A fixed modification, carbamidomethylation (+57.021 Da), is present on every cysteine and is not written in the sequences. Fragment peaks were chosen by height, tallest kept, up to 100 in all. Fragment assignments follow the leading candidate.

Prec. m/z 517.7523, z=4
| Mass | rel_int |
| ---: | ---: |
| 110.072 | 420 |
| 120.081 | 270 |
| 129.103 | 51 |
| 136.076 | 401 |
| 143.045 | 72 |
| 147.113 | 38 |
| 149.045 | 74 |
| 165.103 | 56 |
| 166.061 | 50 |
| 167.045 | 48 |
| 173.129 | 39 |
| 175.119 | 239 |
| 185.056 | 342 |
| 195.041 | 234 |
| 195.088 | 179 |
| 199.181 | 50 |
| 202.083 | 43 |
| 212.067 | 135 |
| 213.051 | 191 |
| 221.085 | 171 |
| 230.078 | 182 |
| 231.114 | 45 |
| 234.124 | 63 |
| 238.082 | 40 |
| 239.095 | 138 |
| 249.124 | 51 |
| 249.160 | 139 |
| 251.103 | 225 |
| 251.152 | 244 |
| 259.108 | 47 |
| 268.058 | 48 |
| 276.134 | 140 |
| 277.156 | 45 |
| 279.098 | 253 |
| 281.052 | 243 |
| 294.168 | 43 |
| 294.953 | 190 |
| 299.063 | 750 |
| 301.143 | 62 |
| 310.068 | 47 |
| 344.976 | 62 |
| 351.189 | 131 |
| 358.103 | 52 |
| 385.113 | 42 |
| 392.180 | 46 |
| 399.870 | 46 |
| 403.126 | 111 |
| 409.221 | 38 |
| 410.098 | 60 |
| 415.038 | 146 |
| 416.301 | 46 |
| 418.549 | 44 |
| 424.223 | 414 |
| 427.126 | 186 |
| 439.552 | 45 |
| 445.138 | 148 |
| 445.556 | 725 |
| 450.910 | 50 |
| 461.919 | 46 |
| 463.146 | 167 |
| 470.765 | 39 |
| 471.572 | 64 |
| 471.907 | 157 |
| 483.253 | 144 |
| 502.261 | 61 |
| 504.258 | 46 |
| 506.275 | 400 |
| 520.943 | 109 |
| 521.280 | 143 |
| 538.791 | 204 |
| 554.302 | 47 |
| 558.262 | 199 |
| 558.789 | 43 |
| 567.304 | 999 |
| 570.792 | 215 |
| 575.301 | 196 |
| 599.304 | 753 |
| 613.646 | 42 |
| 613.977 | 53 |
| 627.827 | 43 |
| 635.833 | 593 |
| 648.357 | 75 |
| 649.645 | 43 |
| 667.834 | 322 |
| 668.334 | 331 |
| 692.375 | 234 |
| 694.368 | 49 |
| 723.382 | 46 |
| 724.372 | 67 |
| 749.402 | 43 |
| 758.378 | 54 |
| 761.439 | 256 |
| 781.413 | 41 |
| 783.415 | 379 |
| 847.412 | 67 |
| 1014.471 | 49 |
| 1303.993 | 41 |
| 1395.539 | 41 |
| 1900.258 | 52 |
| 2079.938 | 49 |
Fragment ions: {"110.072": "Imm-H", "120.081": "Imm-F", "136.076": "Imm-Y", "175.119": "y1+", "202.083": "a2+", "212.067": "b2-H2O+", "213.051": "b2-NH3+", "230.078": "b2+", "351.189": "GHR internal", "392.180": "DYL internal", "399.870": "y10+++", "409.221": "y3+", "445.556": "y11+++", "483.253": "y12+++", "502.261": "y8++", "506.275": "y4+", "520.943": "y13+++", "521.280": "y13+++ M+1", "538.791": "y9-CH4SO++", "567.304": "y10-CH4SO++", "570.792": "y9++", "575.301": "y14+++", "599.304": "y10++", "613.646": "y15+++", "613.977": "y15+++ M+1", "635.833": "y11-CH4SO++", "667.834": "y11++", "668.334": "y11++ M+1", "692.375": "y12-CH4SO++", "724.372": "y12++", "783.415": "y7-CH4SO+", "847.412": "y7+"}
Rank 1: DNDYLLHGHRPPM[Oxidation]PSFR
Reliability: confident
Theoretical neutral mass: 2066.9745 Da; Precursor error: +2.7 ppm; Explained intensity: 53%; Backbone bonds with an ion: 12 of 16; Protein: Adiponectin receptor protein 1 (ADIPOR1, Q96A54); Location: 106-122; Taxon: Homo sapiens; Residues the ladder does not order: D1-N2, P11-M13, S15-F16

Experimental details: organism=Homo sapiens. Proteolysis was carried out with trypsin. The fragmentation method was HCD.